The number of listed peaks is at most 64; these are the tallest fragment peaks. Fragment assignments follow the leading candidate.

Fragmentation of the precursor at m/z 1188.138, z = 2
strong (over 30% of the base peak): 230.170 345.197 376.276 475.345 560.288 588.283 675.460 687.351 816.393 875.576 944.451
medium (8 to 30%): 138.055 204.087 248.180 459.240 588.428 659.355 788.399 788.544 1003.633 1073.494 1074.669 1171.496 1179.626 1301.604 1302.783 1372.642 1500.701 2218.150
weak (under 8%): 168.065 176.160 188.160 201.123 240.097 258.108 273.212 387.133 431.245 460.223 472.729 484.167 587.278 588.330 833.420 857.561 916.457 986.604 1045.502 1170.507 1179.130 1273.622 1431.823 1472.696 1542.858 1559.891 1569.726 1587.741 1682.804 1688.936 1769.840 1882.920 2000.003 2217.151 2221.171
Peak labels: [(376.276, "y1 +K(+229.16)"), (475.345, "y2 +V"), (588.428, "y3 +L"), (675.460, "y4 +S"), (788.544, "y5 +L"), (875.576, "y6 +S"), (1003.633, "y7 +Q"), (1074.669, "y8 +A"), (1302.783, "y10 +DL"), (1431.823, "y11 +E"), (1559.891, "y12 +Q"), (1688.936, "y13 +E"), (345.197, "b1 +(+229.16)-D"), (459.240, "b2 +N"), (588.283, "b3 +E"), (687.351, "b4 +V"), (816.393, "b5 +E"), (944.451, "b6 +Q"), (1073.494, "b7 +E"), (1301.604, "b9 +DL"), (1372.642, "b10 +A"), (1500.701, "b11 +Q"), (1587.741, "b12 +S"), (2000.003, "b16"), (857.561, "y6-H2O"), (986.604, "y7-NH3"), (1542.858, "y12-NH3"), (1170.507, "b8-H2O"), (1171.496, "b8-NH3"), (1569.726, "b12-H2O"), (1682.804, "b13-H2O"), (1769.840, "b14-H2O"), (1882.920, "b15-H2O"), (431.245, "a2"), (560.288, "a3"), (659.355, "a4"), (788.399, "a5"), (916.457, "a6"), (1045.502, "a7"), (1179.130, "parent-H2O 2+"), (1179.626, "parent-NH3 2+"), (201.123, "SL internal"), (240.097, "EQ-H2O internal"), (258.108, "EQ internal"), (230.170, "tag ion")]
Possible sequences: {"(+229.16)-DNEVEQEDLAQSLSLVK(+229.16)": 0.99}
PTMs: a TMT 6/10/11-plex tag on the N-terminus and a TMT 6/10/11-plex tag on K17
Intensity explained: 89%
Bond coverage: 15 of 16
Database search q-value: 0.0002
Neutral mass: 2374.261 Da

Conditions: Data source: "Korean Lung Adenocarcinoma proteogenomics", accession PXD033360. Source organism: Homo sapiens. Experimental condition: material: lung tissue; clinical group: never-smoker lung adenocarcinoma without EGFR or ALK alteration; extract: tryptic peptides, high-pH reversed-phase fraction, global proteome; fraction: 21. Peptides were produced with trypsin as the protease. Fragmentation was carried out by HCD, with Q Exactive as the instrument.